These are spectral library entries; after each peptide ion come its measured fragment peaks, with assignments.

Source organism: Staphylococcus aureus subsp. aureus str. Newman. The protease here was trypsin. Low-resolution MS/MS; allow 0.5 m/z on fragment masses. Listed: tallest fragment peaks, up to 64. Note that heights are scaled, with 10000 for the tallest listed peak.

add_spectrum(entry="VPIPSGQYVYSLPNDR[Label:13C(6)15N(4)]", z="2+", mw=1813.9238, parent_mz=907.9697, ions={753.4: (10000, "y13²⁺"), 1505.8: (6113, "y13"), 874.5: (2666, "y7"), 511.3: (2620, "y4"), 810.0: (1816, "y14²⁺"), 1136.6: (1631, "y9"), 711.4: (1573, "y6"), 973.6: (1204, "y8"), 858.4: (1126, "y15²⁺"), 1506.8: (1043, "y13+i"), 1005.7: 881, 1304.7: (839, "b12 or y11-NH3"), 744.7: (801, "y13-H2O²⁺"), 624.4: (756, "y5"), 1321.7: (737, "y11"), 632.4: 671, 1134.7: 653, 1618.9: (547, "y14"), 842.5: (545, "b8"), 889.7: 501, 890.8: 495, 941.6: (491, "b9"), 1004.7: 430, 533.3: (419, "b6-H2O"), 1504.8: 417, 795.5: 400, 977.5: 384, 665.4: 381, 1408.8: (323, "y12"), 899.2: (320, "p-H2O²⁺"), 1104.6: (316, "b10"), 873.5: 314, 1630.9: (303, "b15"), 1264.7: (300, "y10"), 510.4: 296, 1133.4: 290, 310.3: (279, "b3"), 1322.7: (266, "y11+i"), 995.5: 251, 1488.8: (241, "y13-NH3"), 796.6: 238, 778.5: 233, 615.3: 233, 1286.6: (232, "b12-H2O"), 875.6: (224, "y7+i"), 1305.8: 216, 1191.7: (213, "b11"), 679.5: (211, "b7"), 1205.9: 211, 696.5: 205, 793.6: 204, 801.0: 189, 1418.9: 181, 1094.5: 177, 623.6: 177, 666.4: 175, 614.3: 171, 681.6: 162, 370.3: 159, 974.8: 150, 493.3: (147, "y4-H2O"), 996.6: 145, 695.4: 141, 1073.8: 140})
Confidence: high, 99%